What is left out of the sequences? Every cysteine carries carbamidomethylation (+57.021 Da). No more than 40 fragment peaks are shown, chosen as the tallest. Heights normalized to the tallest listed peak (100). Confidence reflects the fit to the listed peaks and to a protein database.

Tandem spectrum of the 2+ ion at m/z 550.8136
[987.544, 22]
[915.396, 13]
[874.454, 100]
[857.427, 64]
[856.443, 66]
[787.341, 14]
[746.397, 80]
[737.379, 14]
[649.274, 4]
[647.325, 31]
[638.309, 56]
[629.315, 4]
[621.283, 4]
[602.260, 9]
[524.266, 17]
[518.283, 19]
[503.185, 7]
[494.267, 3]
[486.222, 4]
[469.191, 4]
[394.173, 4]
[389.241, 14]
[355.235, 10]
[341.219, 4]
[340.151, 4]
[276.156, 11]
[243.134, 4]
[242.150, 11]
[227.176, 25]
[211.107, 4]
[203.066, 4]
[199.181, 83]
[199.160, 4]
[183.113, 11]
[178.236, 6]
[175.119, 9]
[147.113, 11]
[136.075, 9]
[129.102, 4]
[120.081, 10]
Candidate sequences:
- LLQVEELEK, 99%
Modifications: none; Formula: C49H85N11O17; Precursor error: +0.1 ppm; Backbone bonds with an ion: 8 of 8; Taxon: Trichoplusia ni
Assigned peaks:
129.102	y1-H2O
147.113	y1
199.181	a2
227.176	b2
242.150	int LQ
243.134	int EL
276.156	y2
341.219	int LQV
355.235	b3
389.241	y3
486.222	int QVEE
494.267	y8++
518.283	y4
629.315	y5-H2O
647.325	y5
746.397	y6
856.443	y7-H2O
857.427	y7-NH3
874.454	y7
987.544	y8

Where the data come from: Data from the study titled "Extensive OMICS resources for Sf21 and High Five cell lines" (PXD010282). The study's record names Spodoptera frugiperda and Trichoplusia ni. Sample details: strain: High Five; material: cells; extract: tryptic peptides, high pH reversed-phase prefractionated; method: MaxQuant Andromeda peak list, HCD FTMS. Proteolytic enzyme: trypsin. Note that fragments of known charge are reported as if singly charged.